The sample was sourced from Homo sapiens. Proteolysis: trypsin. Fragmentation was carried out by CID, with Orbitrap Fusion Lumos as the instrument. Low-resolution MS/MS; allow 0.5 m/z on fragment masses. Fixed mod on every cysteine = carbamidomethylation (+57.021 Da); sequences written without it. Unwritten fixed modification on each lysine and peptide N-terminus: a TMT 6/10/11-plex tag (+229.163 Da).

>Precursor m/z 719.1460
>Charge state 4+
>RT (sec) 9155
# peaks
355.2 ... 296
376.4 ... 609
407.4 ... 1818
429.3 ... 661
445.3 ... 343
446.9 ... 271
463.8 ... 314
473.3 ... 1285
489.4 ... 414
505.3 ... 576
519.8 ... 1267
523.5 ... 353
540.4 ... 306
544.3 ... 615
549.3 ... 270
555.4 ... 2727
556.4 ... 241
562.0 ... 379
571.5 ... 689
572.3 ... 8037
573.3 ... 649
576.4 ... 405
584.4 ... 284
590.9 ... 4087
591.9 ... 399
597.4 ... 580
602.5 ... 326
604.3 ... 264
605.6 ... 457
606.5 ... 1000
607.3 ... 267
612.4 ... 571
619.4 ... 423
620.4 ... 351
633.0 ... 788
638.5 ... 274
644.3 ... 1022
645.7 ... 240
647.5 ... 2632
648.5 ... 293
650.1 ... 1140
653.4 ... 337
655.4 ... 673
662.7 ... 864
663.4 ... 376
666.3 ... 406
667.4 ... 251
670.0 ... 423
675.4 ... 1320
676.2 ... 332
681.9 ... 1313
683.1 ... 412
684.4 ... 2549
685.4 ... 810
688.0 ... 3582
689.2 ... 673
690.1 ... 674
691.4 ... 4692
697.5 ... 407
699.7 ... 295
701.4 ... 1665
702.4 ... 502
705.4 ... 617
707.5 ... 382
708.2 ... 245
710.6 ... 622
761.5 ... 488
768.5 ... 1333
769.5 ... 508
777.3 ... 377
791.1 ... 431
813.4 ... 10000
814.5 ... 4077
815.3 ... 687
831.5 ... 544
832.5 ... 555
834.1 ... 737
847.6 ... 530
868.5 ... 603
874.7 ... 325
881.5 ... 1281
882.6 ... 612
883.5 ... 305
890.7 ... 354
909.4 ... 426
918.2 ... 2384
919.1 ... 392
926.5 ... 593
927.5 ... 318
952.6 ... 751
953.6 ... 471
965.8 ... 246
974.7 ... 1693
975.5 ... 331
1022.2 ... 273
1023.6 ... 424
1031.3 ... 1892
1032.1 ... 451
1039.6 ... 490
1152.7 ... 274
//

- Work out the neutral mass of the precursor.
  Multiplying (m/z − 1.00728) by 4 gives a neutral mass of 2872.555 Da.

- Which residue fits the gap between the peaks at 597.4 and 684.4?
  The gap equals 87.0 and corresponds to serine (S), which has a residue mass of 87.0.

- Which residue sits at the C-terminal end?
  R (arginine).

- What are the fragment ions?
  y7 (813.4), y7(2+) (407.4), y8 (926.5), y9 (1039.6), b2 (429.3), b4 (597.4), b5 (684.4), b9(2+) (555.4), b10(2+) (590.9), b11(2+) (647.5), b16(2+) (918.2), b17(2+) (974.7), b18(2+) (1031.3), a7 (881.5), b5 isotope (685.4), y7 isotope (814.5), y8 isotope (927.5)

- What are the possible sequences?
  QAPASPQEAALDLDVVLIPPPEAFR 99%

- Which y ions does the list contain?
  y7, y8 and y9.